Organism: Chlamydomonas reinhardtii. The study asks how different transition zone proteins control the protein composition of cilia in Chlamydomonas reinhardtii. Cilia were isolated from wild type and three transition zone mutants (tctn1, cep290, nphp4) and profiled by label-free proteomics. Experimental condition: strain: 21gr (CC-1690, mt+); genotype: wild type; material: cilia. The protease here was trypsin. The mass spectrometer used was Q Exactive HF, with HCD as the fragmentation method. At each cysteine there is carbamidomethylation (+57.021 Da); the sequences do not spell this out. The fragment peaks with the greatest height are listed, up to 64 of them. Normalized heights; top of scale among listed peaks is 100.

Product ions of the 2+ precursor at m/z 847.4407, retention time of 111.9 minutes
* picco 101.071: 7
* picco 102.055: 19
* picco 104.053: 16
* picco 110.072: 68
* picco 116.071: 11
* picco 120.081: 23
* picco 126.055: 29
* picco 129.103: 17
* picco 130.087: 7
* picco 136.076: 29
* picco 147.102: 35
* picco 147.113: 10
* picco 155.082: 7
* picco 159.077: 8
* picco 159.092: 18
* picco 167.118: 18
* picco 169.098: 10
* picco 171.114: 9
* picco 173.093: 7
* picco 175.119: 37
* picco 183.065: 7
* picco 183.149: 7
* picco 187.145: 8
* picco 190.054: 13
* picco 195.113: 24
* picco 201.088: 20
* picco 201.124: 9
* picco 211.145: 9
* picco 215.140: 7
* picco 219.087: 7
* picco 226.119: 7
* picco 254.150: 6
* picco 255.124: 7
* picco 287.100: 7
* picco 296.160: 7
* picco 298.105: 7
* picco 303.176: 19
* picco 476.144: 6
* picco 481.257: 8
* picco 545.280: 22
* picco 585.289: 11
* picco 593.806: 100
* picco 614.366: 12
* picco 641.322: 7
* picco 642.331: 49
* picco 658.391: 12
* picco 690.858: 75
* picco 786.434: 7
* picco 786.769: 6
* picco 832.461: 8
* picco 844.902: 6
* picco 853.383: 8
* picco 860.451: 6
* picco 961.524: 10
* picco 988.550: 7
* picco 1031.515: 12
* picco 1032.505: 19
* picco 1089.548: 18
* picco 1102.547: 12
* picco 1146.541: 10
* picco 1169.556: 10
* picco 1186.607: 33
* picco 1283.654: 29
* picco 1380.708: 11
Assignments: {"y1": 175.119, "y6": 614.366, "y8": 832.461, "y10": 1089.548, "y10^2": 545.280, "y11": 1186.607, "y11^2": 593.806, "y12": 1283.654, "y12^2": 642.331, "y13": 1380.708, "y13^2": 690.858, "b2": 201.088, "y11-17^2": 585.289, "b3-18": 296.160, "a1": 102.055, "a2": 173.093, "internal-SA": 159.077, "internal-PP-28": 167.118, "internal-PA": 169.098, "internal-LP-28": 183.149, "internal-PP": 195.113, "internal-IS": 201.124, "internal-LP": 211.145, "Imm-F": 120.081}
Putative peptide: EALPPPPCAFPAISAR
Reliability: firm
Other contenders: none close
Elemental formula: C77H120N20O21S
Theoretical neutral mass: 1692.8658 Da
Precursor mass error: +0.6 ppm
Explained intensity: 53%
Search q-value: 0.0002
Source protein: Uncharacterized protein (CHLRE_11g468900v5, A0A2K3D867)
Residues: 289-304
Taxon: Chlamydomonas reinhardtii
Residues whose order the peaks leave open: E1-A2, P7-C8, A9-F10, P11-A15